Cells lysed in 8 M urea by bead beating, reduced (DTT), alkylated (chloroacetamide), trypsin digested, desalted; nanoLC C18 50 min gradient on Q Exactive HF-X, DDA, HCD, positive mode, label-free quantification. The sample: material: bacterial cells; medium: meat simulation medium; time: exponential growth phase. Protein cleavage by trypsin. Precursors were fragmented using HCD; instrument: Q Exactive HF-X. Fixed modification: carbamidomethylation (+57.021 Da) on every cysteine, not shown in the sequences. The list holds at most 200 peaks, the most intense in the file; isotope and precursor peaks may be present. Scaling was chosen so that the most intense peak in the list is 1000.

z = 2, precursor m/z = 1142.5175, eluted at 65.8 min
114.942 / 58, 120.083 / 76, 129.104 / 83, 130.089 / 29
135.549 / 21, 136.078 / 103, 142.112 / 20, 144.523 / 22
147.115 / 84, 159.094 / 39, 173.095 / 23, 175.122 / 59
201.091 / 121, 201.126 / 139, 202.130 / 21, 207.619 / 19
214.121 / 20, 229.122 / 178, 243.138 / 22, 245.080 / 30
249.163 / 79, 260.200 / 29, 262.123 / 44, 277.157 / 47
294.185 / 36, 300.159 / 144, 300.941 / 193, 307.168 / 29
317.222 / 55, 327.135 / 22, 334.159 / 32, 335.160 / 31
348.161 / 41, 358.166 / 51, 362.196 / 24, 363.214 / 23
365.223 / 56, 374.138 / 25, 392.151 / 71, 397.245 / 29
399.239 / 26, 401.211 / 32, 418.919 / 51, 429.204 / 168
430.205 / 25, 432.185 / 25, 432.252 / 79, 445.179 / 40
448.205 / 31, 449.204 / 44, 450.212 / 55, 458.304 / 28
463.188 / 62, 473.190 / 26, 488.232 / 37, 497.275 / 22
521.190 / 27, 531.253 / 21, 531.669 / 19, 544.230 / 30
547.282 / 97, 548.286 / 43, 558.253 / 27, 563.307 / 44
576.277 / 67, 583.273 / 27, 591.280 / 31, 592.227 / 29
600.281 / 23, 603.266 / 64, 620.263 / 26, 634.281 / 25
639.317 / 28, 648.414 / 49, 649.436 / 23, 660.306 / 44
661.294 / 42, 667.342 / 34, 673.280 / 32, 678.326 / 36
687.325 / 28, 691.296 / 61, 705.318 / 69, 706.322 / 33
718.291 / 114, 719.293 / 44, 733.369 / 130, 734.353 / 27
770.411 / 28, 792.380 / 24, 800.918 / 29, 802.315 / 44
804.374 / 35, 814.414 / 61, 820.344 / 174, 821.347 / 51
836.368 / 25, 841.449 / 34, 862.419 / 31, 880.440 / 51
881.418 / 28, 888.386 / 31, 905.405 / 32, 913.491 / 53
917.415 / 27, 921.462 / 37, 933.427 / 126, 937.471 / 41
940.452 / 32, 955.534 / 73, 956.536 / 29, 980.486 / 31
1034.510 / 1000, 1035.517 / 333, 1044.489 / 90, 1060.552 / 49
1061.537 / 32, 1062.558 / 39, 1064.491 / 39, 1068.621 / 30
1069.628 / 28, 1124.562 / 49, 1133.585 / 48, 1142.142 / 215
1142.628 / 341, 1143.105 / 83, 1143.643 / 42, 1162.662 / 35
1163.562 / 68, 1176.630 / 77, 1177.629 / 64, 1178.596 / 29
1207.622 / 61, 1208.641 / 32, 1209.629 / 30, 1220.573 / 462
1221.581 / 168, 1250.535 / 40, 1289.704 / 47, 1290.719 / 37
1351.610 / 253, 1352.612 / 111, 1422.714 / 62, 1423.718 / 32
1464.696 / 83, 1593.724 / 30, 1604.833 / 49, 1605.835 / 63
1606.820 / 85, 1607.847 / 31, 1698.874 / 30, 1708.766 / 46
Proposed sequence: DIAEFDELMGEPGFWDDGIK
Confidence: fairly high
Precursor mass error: +7.1 ppm
Explained intensity: 54%
Cleavages seen: 17 of 19
Source protein: Peptide chain release factor 2 (prfB, A0AAW9K2R8)
Species: Carnobacterium maltaromaticum
Measured neutral mass: 2283.020 Da
Fragment matches:
y9	1034.510
y11	1220.573
y9 iso1	1035.517
y12	1351.610
b2	229.122
b7	820.344
y11 iso1	1221.581
b4	429.204
b3	300.159
a2	201.126
y6	733.369
b8	933.427
internal AE	201.091
internal PGFWDD	718.291
y12 iso1	1352.612
y5	547.282
y1	147.115
y1-H2O	129.104
y13	1464.696
y4	432.252
F immonium	120.083
internal EFD	392.151
y10	1163.562
b5	576.277
internal PGFWD	603.266
internal AEFD	463.188
b6	691.296
y3	317.222
internal DEL	358.166
b7 iso1	821.347
y7	880.440
y15	1708.766
internal PGFWDD iso1	719.293
y5 iso1	548.286
internal AEF	348.161
b11	1250.535
b9	1064.491
W immonium	159.094
internal PGFW	488.232
b6-H2O	673.280
internal FW	334.159
y7-H2O	862.419
internal DE	245.080
y14	1593.724
y2	260.200
y1-NH3	130.089
b5-H2O	558.253
internal EFD-H2O	374.138
b4 iso1	430.205
internal AE-CO	173.095
internal EL	243.138
a2 iso1	202.130